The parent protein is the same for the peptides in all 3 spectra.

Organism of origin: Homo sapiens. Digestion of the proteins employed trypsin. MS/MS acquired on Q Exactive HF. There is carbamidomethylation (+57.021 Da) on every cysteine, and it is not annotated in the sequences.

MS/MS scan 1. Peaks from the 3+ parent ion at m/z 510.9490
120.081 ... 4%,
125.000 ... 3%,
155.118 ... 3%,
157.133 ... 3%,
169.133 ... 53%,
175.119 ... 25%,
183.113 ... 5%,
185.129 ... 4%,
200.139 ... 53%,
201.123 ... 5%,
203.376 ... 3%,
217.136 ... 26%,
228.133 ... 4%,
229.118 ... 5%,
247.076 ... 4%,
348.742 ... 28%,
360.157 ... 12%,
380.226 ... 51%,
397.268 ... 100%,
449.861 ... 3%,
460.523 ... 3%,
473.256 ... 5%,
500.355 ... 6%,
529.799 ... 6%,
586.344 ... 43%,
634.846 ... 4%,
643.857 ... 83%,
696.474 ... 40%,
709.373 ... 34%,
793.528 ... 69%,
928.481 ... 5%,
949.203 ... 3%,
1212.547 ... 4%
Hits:
1) LMDLLADSREVIR (confidence 0.99)
Matched peaks: 157.133 internal-LA-28; 175.119 y1; 185.129 internal-LA; 201.123 internal-DL-28; 217.136 a2; 229.118 internal-DL; 247.076 internal-MD; 360.157 b3; 380.226 y6(2+); 473.256 y8(2+); 529.799 y9(2+); 586.344 y10(2+); 634.846 y11-18(2+); 643.857 y11(2+); 709.373 y12(2+); 928.481 y8-17

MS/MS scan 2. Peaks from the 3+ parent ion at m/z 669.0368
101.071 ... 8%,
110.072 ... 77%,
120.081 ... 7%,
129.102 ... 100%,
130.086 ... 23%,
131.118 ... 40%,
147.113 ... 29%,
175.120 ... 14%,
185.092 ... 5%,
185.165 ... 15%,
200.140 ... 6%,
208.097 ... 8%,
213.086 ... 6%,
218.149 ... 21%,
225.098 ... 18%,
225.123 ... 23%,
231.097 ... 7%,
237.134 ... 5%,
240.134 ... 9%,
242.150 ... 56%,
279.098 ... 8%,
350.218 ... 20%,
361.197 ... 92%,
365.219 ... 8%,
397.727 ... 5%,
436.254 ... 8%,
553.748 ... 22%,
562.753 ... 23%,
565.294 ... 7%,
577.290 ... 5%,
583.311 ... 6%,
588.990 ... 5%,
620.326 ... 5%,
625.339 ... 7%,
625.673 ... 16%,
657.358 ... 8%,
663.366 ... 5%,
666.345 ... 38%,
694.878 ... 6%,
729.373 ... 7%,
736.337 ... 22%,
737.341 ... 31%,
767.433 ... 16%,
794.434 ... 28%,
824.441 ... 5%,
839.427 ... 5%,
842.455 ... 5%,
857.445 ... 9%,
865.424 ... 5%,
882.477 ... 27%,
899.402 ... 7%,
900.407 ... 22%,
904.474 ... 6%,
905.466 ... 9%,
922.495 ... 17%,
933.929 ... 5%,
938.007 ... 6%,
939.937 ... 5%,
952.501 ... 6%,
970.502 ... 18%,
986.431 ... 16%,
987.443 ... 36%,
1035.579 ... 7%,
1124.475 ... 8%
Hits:
1) LQTEKQELLQKTEAFAK (confidence 0.99)
Matched peaks: 101.071 immonium Q; 120.081 immonium F; 129.102 y1-18; 130.086 y1-17; 147.113 y1; 200.140 y2-18; 218.149 y2; 225.123 b2-17; 242.150 b2; 365.219 y3; 397.727 y7(2+); 436.254 y4; 565.294 y5; 583.311 b5-17; 663.366 precursor-17(3+); 666.345 y6; 694.878 y12-17(2+); 767.433 y13(2+); 794.434 y7; 839.427 b7-18; 857.445 b7; 882.477 y15(2+); 904.474 y8-18; 905.466 y8-17; 922.495 y8; 938.007 y16-17(2+); 952.501 b8-18; 1035.579 y9
Likely also present: LVHSYPYDWR (2+), giving 175.120 y1; 350.218 b3; 361.197 y2; 736.337 y5; 899.402 y6; 986.431 y7

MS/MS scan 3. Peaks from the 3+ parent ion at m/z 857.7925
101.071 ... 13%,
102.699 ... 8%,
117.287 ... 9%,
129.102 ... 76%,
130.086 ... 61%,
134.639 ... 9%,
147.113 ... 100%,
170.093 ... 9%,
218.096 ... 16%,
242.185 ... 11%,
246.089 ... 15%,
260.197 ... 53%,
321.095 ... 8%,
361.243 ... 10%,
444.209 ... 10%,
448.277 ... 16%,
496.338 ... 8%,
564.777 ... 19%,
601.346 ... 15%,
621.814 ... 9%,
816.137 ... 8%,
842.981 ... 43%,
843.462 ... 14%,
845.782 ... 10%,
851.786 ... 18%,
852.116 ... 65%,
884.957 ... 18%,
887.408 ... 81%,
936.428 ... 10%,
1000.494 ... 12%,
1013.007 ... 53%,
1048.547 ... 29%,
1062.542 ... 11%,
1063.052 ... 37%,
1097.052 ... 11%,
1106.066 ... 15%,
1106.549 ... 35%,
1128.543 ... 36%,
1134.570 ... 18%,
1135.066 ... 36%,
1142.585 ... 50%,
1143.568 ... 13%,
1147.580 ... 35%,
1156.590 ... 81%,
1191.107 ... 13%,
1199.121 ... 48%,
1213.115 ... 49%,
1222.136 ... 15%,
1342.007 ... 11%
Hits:
1) NMIREQDLQLEELRQQVSTLK (confidence 0.99)
Matched peaks: 101.071 immonium Q; 129.102 y1-18; 130.086 y1-17; 147.113 y1; 218.096 a2; 242.185 y2-18; 246.089 b2; 260.197 y2; 361.243 y3; 444.209 b7(2+); 448.277 y4; 564.777 b9(2+); 601.346 y10(2+); 842.981 y14(2+); 851.786 precursor-18(3+); 852.116 precursor-17(3+); 884.957 b14(2+); 887.408 b7; 1000.494 b8; 1013.007 b16(2+); 1062.542 b17(2+); 1097.052 b18-18(2+); 1106.066 b18(2+); 1128.543 b9; 1147.580 b19-18(2+); 1156.590 b19(2+); 1213.115 b20(2+)

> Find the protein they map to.
General vesicular transport factor p115 (USO1, O60763).

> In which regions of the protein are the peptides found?
LMDLLADSREVIR (171-183), NMIREQDLQLEELRQQVSTLK (657-677), LQTEKQELLQKTEAFAK (811-827).

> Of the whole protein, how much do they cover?
51 of 962 residues; coverage 5%.